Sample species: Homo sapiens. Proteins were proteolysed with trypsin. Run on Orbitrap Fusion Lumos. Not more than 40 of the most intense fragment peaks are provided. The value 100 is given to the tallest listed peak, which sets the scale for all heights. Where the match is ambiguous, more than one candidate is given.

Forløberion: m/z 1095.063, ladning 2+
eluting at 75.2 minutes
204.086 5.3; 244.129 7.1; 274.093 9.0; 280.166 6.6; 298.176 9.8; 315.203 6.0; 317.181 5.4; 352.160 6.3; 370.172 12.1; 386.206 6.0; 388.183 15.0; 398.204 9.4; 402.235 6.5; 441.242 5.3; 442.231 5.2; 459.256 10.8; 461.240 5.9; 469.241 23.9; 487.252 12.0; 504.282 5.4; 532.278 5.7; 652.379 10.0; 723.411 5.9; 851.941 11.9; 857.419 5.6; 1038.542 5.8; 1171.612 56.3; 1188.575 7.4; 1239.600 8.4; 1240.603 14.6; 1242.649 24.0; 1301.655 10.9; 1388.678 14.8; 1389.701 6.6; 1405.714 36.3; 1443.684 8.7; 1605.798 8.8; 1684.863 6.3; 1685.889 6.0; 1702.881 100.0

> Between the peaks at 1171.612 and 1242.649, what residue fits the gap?
The gap equals 71.037 and corresponds to alanine (A), which has a residue mass of 71.037.

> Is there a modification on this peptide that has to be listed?
No, none to report.

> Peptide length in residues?
22 residues in total.

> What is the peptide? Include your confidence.
AATSGVPSIYAPSTYAHLSPAK (0.99)

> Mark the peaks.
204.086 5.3 none; 244.129 7.1 b3; 274.093 9.0 none; 280.166 6.6 none; 298.176 9.8 y3-NH3; 315.203 6.0 y3; 317.181 5.4 none; 352.160 6.3 none; 370.172 12.1 b5-H2O; 386.206 6.0 none; 388.183 15.0 b5; 398.204 9.4 none; 402.235 6.5 y4; 441.242 5.3 none; 442.231 5.2 none; 459.256 10.8 a6; 461.240 5.9 PSIY internal; 469.241 23.9 b6-H2O; 487.252 12.0 b6; 504.282 5.4 none; 532.278 5.7 PSIYA internal; 652.379 10.0 y6; 723.411 5.9 y7; 851.941 11.9 y16++; 857.419 5.6 none; 1038.542 5.8 none; 1171.612 56.3 y11; 1188.575 7.4 none; 1239.600 8.4 none; 1240.603 14.6 none; 1242.649 24.0 y12; 1301.655 10.9 none; 1388.678 14.8 y13-NH3; 1389.701 6.6 none; 1405.714 36.3 y13; 1443.684 8.7 none; 1605.798 8.8 none; 1684.863 6.3 y16-H2O; 1685.889 6.0 none; 1702.881 100.0 y16